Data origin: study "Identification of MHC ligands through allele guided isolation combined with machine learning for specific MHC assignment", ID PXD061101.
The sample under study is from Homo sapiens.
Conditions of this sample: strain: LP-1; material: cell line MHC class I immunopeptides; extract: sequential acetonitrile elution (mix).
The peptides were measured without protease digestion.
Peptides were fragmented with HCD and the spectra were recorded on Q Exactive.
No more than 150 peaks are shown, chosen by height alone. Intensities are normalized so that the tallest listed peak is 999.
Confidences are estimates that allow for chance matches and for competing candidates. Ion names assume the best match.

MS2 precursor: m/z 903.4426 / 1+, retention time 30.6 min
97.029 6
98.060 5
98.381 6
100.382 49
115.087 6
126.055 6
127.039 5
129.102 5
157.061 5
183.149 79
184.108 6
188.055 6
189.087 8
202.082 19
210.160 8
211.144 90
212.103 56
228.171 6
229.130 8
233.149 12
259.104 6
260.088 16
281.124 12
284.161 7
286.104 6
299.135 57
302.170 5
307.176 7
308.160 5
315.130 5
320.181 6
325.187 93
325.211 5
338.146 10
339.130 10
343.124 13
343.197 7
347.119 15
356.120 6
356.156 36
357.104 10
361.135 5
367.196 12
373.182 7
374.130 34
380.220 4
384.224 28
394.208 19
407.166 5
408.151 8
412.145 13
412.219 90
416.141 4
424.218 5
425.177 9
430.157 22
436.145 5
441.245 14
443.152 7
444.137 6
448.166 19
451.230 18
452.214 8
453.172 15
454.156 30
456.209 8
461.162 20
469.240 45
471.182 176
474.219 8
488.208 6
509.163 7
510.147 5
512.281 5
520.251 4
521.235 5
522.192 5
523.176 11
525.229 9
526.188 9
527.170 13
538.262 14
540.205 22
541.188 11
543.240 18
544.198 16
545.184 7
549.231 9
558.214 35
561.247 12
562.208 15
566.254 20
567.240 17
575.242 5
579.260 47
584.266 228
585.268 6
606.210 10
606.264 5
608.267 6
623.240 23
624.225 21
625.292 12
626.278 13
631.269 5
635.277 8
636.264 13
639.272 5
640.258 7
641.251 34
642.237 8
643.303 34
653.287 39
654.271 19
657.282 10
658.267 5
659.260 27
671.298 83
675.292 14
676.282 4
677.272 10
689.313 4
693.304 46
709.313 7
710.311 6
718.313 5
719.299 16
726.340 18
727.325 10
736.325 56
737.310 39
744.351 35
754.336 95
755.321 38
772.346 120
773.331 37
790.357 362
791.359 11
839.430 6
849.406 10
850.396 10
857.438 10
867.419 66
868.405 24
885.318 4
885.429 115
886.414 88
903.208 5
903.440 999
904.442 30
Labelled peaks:
y2 233.15
y3 320.18
y6 579.26
y7 693.30
y8 790.36
b2 211.14
b3 325.19
b4 412.22
b5 469.24
b6 584.27
b7 671.30
b8 772.35
y3-H2O 302.17
y5-H2O 474.22
y6-H2O 561.25
y7-H2O 675.29
y7-NH3 676.28
y8-NH3 773.33
b4-H2O 394.21
b5-H2O 451.23
b5-NH3 452.21
b6-H2O 566.25
b6-NH3 567.24
b7-H2O 653.29
b7-NH3 654.27
b8-H2O 754.34
b8-NH3 755.32
a2 183.15
a4 384.22
a5 441.25
a7 643.30
a8 744.35
parent-H2O 885.43
parent-NH3 886.41
parent 903.44
internal PN-CO 184.11
internal ST 189.09
internal NS 202.08
internal PN 212.10
internal NSG 259.10
internal SGD 260.09
internal PNS-H2O 281.12
internal PNS 299.14
internal SGDS 347.12
internal PNSG 356.16
internal GDST 361.14
internal NSGD 374.13
internal PNSGD 471.18
internal PNSGDS 558.21
b6 iso1 585.27
y8 iso1 791.36
parent iso1 904.44
Plausible peptides:
- LPNSGDSTL [confident]
PTMs: none; Formula: C37H62N10O16; Theoretical neutral mass: 902.4345 Da; Source protein: DDB1- and CUL4-associated factor 8 (DCAF8, Q5TAQ9); Residues: 245-253; Taxon: Homo sapiens; Measured neutral mass: 902.435 Da; Residues the ladder does not order: none